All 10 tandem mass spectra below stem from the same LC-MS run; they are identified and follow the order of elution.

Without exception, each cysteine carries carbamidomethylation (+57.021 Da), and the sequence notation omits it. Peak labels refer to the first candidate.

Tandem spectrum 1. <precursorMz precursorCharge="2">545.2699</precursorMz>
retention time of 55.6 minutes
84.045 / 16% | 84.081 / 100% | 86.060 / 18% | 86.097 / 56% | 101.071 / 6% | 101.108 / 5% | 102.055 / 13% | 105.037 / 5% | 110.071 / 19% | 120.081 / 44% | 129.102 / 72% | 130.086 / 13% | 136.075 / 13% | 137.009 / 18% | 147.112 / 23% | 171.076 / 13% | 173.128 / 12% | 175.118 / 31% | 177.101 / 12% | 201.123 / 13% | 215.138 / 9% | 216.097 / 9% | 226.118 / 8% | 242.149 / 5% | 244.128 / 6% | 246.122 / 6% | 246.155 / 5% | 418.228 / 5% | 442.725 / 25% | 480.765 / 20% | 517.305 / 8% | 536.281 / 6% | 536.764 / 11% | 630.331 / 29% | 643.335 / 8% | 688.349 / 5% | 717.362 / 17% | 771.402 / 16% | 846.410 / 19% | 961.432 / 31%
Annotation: 84.05 (imm E-H2O), 84.08 (imm K-NH3), 101.11 (a1), 102.06 (imm E), 175.12 (y1), 226.12 (b2-H2O), 244.13 (b2), 630.33 (y5), 717.36 (y6), 846.41 (y7), 961.43 (y8)
Leading candidate: KDESPATWR
Reliability: 0.95
Formula: C47H72N14O16 | Error: +0.2 ppm | Intensity explained: 37%

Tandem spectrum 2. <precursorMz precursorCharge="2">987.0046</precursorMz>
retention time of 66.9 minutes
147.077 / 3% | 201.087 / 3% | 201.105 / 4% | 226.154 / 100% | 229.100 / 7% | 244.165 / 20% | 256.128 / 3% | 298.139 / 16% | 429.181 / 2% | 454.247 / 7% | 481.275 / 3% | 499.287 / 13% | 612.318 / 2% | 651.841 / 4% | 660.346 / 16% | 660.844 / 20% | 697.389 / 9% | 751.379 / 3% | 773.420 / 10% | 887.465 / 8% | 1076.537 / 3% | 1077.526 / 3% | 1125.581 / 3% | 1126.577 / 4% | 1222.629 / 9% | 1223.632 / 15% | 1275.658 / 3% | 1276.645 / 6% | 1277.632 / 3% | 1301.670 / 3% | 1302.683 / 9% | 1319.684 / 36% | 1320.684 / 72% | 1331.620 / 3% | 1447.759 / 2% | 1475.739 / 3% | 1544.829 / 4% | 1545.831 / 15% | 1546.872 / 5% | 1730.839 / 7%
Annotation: 201.09 (b2), 226.15 (y2-H2O), 244.17 (y2), 256.13 (TPG internal), 298.14 (b3), 429.18 (b4), 454.25 (PMPK internal), 481.28 (y5-H2O), 499.29 (y5), 651.84 (y13-NH3^2+), 660.35 (y13^2+), 660.84 (y13^2+ M+1), 697.39 (y7), 751.38 (b7), 1125.58 (y11), 1126.58 (y11 M+1), 1222.63 (y12), 1301.67 (y13-H2O), 1319.68 (y13), 1544.83 (y15)
Leading candidate: AEPMPKPPPETTPTPGTPK
Reliability: 0.99
Formula: C88H141N21O28S | Error: -1.5 ppm | Intensity explained: 61%

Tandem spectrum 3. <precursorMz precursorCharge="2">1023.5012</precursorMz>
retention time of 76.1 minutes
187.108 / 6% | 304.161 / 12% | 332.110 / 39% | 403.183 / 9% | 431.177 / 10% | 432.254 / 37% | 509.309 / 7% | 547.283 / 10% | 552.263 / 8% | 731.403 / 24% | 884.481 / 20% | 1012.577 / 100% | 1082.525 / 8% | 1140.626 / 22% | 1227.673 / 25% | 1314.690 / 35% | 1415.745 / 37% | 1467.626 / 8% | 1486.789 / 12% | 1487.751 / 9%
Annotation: 332.11 (b3), 403.18 (a4), 431.18 (b4), 432.25 (y3), 547.28 (y4), 731.40 (y6), 1012.58 (y9), 1140.63 (y10), 1227.67 (y11), 1314.69 (y12), 1415.75 (y13), 1486.79 (y14)
Leading candidate: TDDVEATSSQPALALDERK
Reliability: 0.99
Formula: C84H140N24O35 | Error: -1.7 ppm | Intensity explained: 83%

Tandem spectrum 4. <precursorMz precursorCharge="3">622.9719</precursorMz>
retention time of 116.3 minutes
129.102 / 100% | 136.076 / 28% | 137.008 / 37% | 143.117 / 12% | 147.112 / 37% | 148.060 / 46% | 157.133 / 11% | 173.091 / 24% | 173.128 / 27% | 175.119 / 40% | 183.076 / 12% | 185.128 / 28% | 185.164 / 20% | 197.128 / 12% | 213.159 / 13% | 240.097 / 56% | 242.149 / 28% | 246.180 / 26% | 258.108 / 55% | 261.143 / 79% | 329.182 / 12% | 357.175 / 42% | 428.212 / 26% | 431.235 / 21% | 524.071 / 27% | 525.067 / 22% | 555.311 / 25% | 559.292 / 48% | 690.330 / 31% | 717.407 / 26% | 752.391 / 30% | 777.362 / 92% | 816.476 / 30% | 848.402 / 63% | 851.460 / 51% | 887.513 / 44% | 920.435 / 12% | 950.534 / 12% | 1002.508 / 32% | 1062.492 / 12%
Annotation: 157.13 (a2), 175.12 (y1), 185.13 (b2), 431.24 (y3), 559.29 (y4), 690.33 (y5), 777.36 (y6), 848.40 (y7), 920.44 (b9), 1062.49 (y9)
Leading candidate: IATSLDGFDVASMQQQR
Reliability: 0.99
Formula: C78H127N23O28S | Error: -0.2 ppm | Intensity explained: 27%

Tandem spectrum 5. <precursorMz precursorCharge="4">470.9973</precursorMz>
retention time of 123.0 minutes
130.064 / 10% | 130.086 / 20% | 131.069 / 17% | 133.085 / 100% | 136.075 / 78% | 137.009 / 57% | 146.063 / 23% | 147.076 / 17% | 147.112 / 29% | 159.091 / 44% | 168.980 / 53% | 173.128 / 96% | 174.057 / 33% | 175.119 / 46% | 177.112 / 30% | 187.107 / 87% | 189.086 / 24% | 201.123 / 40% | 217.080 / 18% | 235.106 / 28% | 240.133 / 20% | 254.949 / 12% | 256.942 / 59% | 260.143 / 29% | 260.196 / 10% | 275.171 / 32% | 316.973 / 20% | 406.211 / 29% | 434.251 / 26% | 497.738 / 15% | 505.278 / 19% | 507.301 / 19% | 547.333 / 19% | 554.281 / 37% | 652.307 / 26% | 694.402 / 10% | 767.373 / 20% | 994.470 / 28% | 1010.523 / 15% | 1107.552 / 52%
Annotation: 136.08 (imm Y), 175.12 (y1), 434.25 (y3), 547.33 (y4), 554.28 (y10^2+), 694.40 (y5), 1107.55 (y10)
Leading candidate: YPSLGQKPGGSDFLMKR
Reliability: 0.90
Formula: C84H133N23O24S | Error: -0.7 ppm | Intensity explained: 20%

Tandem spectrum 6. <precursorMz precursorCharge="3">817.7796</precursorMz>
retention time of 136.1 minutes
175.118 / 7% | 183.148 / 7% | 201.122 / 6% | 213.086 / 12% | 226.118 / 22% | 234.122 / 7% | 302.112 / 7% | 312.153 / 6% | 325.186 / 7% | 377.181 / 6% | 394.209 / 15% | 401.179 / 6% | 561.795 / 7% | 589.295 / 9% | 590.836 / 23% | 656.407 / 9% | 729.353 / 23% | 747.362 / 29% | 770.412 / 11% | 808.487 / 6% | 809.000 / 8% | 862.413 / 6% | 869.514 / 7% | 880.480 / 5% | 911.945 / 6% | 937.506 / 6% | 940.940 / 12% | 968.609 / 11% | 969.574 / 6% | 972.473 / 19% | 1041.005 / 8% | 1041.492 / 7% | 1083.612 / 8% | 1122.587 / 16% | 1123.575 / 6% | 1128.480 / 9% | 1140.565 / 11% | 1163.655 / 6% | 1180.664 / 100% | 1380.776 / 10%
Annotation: 201.12 (SI internal), 213.09 (PD internal), 226.12 (PQ internal), 312.15 (PDV internal), 325.19 (PQV internal), 589.30 (b6), 590.84 (y11^2+), 656.41 (y6), 729.35 (b8-H2O), 747.36 (b8), 869.51 (y8), 972.47 (b10), 1083.61 (y10), 1140.57 (b12-H2O), 1180.66 (y11), 1380.78 (y13)
Leading candidate: TPSFGVSAPQVSIPDVNVNLKGPK
Reliability: 0.90
Formula: C110H179N29O34 | Error: +0.0 ppm | Intensity explained: 61%

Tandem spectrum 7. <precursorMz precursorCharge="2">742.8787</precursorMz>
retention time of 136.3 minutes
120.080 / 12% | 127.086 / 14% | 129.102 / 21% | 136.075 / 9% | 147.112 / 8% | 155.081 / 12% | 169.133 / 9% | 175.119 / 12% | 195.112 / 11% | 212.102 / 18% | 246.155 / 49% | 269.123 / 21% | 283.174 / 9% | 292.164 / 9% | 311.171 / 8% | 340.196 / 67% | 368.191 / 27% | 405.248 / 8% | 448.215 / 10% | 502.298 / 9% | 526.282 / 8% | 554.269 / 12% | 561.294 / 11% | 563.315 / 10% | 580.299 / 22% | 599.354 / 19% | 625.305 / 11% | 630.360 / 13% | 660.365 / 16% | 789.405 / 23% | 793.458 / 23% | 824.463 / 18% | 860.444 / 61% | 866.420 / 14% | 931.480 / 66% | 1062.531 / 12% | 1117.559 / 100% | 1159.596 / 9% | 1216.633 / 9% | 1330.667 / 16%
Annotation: 127.09 (a2), 155.08 (b2), 175.12 (y1), 212.10 (b3), 246.16 (y2), 269.12 (b4), 311.17 (PGGV internal), 340.20 (a5), 368.19 (b5), 448.22 (y4), 554.27 (b6), 561.29 (y5), 625.31 (b7), 660.37 (y6), 789.41 (y7), 860.44 (y8), 931.48 (y9), 1117.56 (y10), 1216.63 (y11), 1330.67 (y13)
Leading candidate: GPGGVWAAEVISDAR
Reliability: 0.99
Formula: C65H101N19O21 | Error: +0.6 ppm | Intensity explained: 69%
Likely co-fragmented peptide: PVPPPPPPPLPPPPPPLGAPPPPPPSAPPVSTDTSSLR/5 at m/z 743.21, with 563.32 (y5), 866.42 (y8), 1062.53 (y10), 1159.60 (y11)

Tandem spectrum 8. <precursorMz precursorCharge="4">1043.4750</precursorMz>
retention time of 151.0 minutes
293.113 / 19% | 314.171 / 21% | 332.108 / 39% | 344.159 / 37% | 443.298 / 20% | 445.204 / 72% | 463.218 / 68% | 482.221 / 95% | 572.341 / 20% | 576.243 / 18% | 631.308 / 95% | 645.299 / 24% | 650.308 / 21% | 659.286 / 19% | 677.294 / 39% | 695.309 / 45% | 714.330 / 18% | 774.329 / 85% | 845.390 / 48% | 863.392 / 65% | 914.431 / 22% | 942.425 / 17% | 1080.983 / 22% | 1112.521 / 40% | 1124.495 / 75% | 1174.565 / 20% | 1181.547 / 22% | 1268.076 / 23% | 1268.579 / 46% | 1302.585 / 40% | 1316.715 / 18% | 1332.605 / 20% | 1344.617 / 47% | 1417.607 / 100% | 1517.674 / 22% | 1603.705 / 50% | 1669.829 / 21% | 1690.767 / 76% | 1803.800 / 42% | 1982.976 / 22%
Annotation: 293.11 (EY internal), 332.11 (SED internal), 443.30 (y4), 463.22 (PTYT internal), 482.22 (PPSAE internal), 572.34 (y5), 576.24 (b5-H2O), 631.31 (PTYTPA internal), 677.29 (b6-H2O), 695.31 (b6), 845.39 (b8-H2O), 863.39 (b8), 942.43 (b9-H2O), 1080.98 (y19^2+), 1124.50 (y20^2+), 1268.08 (y23^2+), 1268.58 (y23^2+ M+1), 1302.59 (y11), 1332.61 (y24^2+), 1344.62 (b13), 1417.61 (y12), 1603.71 (y14), 1690.77 (y15), 1803.80 (y16)
Leading candidate: TMPTYTPAPPSAEYESSLSEDLLSSVDEENNEDEAKPK
Reliability: 0.90
Formula: C177H272N42O72S | Error: +1.8 ppm | Intensity explained: 70%

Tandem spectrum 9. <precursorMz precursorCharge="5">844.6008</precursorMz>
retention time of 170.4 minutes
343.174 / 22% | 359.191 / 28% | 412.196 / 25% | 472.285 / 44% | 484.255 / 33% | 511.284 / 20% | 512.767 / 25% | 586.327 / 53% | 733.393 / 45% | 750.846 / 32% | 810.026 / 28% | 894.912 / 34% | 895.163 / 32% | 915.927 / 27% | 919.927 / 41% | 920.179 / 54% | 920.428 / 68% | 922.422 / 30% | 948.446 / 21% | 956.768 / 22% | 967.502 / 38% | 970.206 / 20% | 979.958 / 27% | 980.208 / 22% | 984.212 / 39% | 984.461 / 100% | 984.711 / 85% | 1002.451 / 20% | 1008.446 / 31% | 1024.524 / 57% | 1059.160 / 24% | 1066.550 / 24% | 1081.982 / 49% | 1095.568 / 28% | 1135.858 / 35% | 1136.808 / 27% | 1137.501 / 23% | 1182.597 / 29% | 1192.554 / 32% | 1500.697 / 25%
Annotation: 343.17 (b3), 359.19 (GSIT internal), 412.20 (b4-H2O), 472.29 (y4), 484.26 (y8^2+), 512.77 (y9^2+), 586.33 (y5), 733.39 (y6), 750.85 (y14^2+), 810.03 (y22^3+), 922.42 (y17^2+), 956.77 (y26^3+), 967.50 (y8), 1002.45 (y27^3+), 1008.45 (y19^2+), 1024.52 (y9), 1059.16 (y29^3+), 1081.98 (y20^2+), 1095.57 (y10), 1135.86 (y31^3+), 1137.50 (y21-NH3^2+), 1182.60 (y11), 1192.55 (y33^3+), 1500.70 (y14)
Leading candidate: VWGSITGLTEGLHGFHVHQFGDNTQGCTSAGPHFNPLSR
Reliability: 0.99
Formula: C186H272N56O56S | Error: -4.8 ppm | Intensity explained: 55%

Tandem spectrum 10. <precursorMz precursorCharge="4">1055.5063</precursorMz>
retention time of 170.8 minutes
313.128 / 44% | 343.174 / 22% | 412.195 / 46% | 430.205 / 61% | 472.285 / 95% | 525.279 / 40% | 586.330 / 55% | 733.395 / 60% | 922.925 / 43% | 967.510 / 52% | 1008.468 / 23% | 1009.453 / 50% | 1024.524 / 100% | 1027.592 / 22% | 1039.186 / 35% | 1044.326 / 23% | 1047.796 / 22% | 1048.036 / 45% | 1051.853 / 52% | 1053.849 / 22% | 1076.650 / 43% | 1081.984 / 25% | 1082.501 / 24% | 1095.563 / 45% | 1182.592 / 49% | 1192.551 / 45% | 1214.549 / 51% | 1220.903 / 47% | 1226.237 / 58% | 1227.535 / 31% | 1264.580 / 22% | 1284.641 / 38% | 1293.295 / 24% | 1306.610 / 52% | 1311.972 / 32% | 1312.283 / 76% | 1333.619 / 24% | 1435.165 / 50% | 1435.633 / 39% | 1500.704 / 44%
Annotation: 343.17 (b3), 412.20 (b4-H2O), 430.21 (b4), 472.29 (y4), 525.28 (b5-H2O), 586.33 (y5), 733.40 (y6), 967.51 (y8), 1024.52 (y9), 1081.98 (y20^2+), 1095.56 (y10), 1182.59 (y11), 1192.55 (y33^3+), 1214.55 (y22^2+), 1226.24 (y34^3+), 1500.70 (y14)
Leading candidate: VWGSITGLTEGLHGFHVHQFGDNTQGCTSAGPHFNPLSR
Reliability: 0.90
Formula: C186H272N56O56S | Error: +2.0 ppm | Intensity explained: 49%

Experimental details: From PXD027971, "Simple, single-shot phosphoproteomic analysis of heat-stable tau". The study's record names Macaca mulatta and Rattus norvegicus. Sample details: material: dorsolateral prefrontal cortex; time: 25.3 years of age; age group: aged; extract: heat-stable fraction, total lysate (unenriched). Protease for the digest: trypsin. Data acquired on Q Exactive.